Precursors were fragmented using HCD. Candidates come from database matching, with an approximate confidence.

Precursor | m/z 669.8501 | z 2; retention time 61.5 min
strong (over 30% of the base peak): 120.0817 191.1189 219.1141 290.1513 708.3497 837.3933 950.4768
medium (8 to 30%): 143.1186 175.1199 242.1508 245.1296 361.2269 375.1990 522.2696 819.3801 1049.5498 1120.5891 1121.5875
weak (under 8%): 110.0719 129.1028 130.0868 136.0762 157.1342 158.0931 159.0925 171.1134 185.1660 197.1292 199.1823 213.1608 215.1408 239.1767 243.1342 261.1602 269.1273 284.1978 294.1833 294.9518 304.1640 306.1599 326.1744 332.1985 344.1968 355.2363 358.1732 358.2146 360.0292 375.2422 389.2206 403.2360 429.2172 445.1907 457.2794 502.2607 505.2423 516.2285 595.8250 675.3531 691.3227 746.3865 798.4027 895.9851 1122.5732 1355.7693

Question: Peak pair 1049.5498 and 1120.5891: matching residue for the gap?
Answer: The gap amounts to 71.0393; the matching residue is alanine (A) at residue mass 71.0371.

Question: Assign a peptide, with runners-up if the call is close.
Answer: FAAVLEWFAER 99%

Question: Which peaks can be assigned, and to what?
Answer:
175.1199: y1 +R
304.1640: y2 +E
375.1990: y3 +A
522.2696: y4 +F
708.3497: y5 +W
837.3933: y6 +E
950.4768: y7 +L
1049.5498: y8 +V
1120.5891: y9 +A
219.1141: b2 +FA
290.1513: b3 +A
389.2206: b4 +V
158.0931: y1-NH3
358.1732: y3-NH3
505.2423: y4-NH3
691.3227: y5-NH3
819.3801: y6-H2O
191.1189: a2
361.2269: a4
143.1186: int AV-CO
171.1134: int AV
185.1660: int VL-CO
213.1608: int VL
215.1408: int LE-CO
242.1508: int AAV
243.1342: int LE
284.1978: int AVL
355.2363: int AAVL
429.2172: int LEW
120.0817: immonium F
159.0925: immonium W
1121.5875: y9 isotope

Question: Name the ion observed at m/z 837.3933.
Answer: What appears at m/z 837.3933 is y6, namely the last 6 residues (EWFAER), charge 1+.

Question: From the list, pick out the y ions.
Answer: y1, y2, y3, y4, y5, y6, y7, y8 and y9.

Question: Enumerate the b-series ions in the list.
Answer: b2, b3 and b4.

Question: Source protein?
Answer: EH domain-containing protein 3 (EHD3, Q9NZN3), residues 171 to 181; number of other genes with the same peptide: 1.